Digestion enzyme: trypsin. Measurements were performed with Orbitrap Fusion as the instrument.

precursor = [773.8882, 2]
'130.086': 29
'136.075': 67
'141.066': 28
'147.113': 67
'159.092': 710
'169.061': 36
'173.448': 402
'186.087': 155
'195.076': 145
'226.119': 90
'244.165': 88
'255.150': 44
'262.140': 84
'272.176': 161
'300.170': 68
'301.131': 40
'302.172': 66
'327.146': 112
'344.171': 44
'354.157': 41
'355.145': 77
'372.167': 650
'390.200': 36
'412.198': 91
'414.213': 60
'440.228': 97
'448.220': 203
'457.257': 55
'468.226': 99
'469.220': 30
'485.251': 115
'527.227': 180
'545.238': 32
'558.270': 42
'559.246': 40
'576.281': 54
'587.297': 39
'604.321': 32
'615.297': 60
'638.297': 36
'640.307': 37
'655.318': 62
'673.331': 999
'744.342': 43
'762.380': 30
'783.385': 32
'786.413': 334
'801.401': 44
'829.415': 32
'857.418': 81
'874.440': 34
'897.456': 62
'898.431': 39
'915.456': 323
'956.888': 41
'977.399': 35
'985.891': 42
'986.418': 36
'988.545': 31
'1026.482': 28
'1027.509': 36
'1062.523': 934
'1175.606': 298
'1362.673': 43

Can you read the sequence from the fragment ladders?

The precursor ion at m/z 773.8882 carries charge 2+, so its neutral mass is 1545.762 Da.

Start at 19.018 (water plus a proton) and follow the y series from the C-terminus:
y1 147.113: +128.095 = K
y2 262.140: +115.027 = D
y3 448.220: +186.080 = W
y4 576.281: +128.061 = Q
y5 673.331: +97.050 = P
y6 786.413: +113.082 = L/I
y7 915.456: +129.043 = E
y8 1062.523: +147.067 = F
y9 1175.606: +113.083 = L/I
Difference between MH+ and the last y ion: 371.16 = an open gap

With a proton (1.007) as the starting point, the b ladder from the N-terminus reads:
b2 186.087: +185.080 = possibly A + N, or G + Q (order not shown)
b3 372.167: +186.080 = W
b4 485.251: +113.084 = L/I
b? 874.440: +389.189 = an open gap

Partial sequence: (185.080 Da)WLFELPQWDK. Read L as L or I.

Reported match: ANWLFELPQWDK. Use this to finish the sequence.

185.080 Da is AN, whose residues add up to 185.080.
Total: 1545.762 Da calculated, 1545.762 Da from the precursor.

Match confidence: firm, 99%
Fragment matches: 147.11 = y1, 262.14 = y2, 448.22 = y3, 576.28 = y4, 673.33 = y5, 786.41 = y6, 915.46 = y7, 1062.52 = y8, 1175.61 = y9, 186.09 = b2, 372.17 = b3, 485.25 = b4, 874.44 = b7, 130.09 = y1-NH3, 558.27 = y4-H2O, 559.25 = y4-NH3, 655.32 = y5-H2O, 898.43 = y7-NH3, 169.06 = b2-NH3, 354.16 = b3-H2O, 468.23 = b4-NH3, 615.30 = b5-NH3, 744.34 = b6-NH3, 857.42 = b7-NH3, 344.17 = a3, 457.26 = a4, 226.12 = int PQ, 272.18 = int WL-CO, 300.17 = int WL, 301.13 = int NW, 390.20 = int LFE, 412.20 = int PQW, 414.21 = int NWL, 527.23 = int PQWD, 159.09 = imm(W)